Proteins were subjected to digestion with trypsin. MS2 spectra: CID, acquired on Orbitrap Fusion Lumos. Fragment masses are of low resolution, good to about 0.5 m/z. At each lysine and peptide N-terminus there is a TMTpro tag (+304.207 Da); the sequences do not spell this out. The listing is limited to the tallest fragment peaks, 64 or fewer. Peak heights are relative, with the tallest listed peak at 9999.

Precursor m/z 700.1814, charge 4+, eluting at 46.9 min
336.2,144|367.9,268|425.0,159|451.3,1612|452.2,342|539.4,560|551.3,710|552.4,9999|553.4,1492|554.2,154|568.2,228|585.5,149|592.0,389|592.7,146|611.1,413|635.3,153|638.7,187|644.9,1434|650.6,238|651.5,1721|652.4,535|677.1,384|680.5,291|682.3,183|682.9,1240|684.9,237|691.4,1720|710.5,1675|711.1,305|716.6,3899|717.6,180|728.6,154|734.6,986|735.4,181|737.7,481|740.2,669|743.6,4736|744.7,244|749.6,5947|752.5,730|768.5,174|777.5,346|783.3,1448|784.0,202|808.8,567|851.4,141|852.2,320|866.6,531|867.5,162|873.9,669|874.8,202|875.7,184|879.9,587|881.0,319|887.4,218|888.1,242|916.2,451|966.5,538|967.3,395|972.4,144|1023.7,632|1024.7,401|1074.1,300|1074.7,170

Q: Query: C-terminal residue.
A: That is lysine (K).

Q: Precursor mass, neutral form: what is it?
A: Using (m/z − 1.00728) × 4, the mass is 2796.696 Da.

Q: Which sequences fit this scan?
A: KKPSYVSAGTNTVTK (confidence 0.99)

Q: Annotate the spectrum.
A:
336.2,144 unassigned|367.9,268 unassigned|425.0,159 unassigned|451.3,1612 y1|452.2,342 y1 13C|539.4,560 unassigned|551.3,710 unassigned|552.4,9999 y2|553.4,1492 y2 13C|554.2,154 unassigned|568.2,228 unassigned|585.5,149 unassigned|592.0,389 unassigned|592.7,146 unassigned|611.1,413 unassigned|635.3,153 unassigned|638.7,187 unassigned|644.9,1434 b10+++|650.6,238 unassigned|651.5,1721 y3|652.4,535 y3 13C|677.1,384 unassigned|680.5,291 unassigned|682.3,183 unassigned|682.9,1240 b11+++|684.9,237 unassigned|691.4,1720 unassigned|710.5,1675 unassigned|711.1,305 unassigned|716.6,3899 b12+++|717.6,180 unassigned|728.6,154 unassigned|734.6,986 y4-H2O|735.4,181 y4-H2O 13C|737.7,481 b1|740.2,669 unassigned|743.6,4736 unassigned|744.7,244 unassigned|749.6,5947 b13+++|752.5,730 y4|768.5,174 unassigned|777.5,346 unassigned|783.3,1448 b14+++|784.0,202 unassigned|808.8,567 unassigned|851.4,141 unassigned|852.2,320 b7++|866.6,531 y5|867.5,162 y5 13C|873.9,669 unassigned|874.8,202 unassigned|875.7,184 unassigned|879.9,587 unassigned|881.0,319 unassigned|887.4,218 unassigned|888.1,242 unassigned|916.2,451 b9++|966.5,538 unassigned|967.3,395 unassigned|972.4,144 unassigned|1023.7,632 b11++|1024.7,401 unassigned|1074.1,300 b12++|1074.7,170 unassigned

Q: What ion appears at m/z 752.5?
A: m/z 752.5 is due to y4, that is, the last 4 residues (TVTK), charge 1+.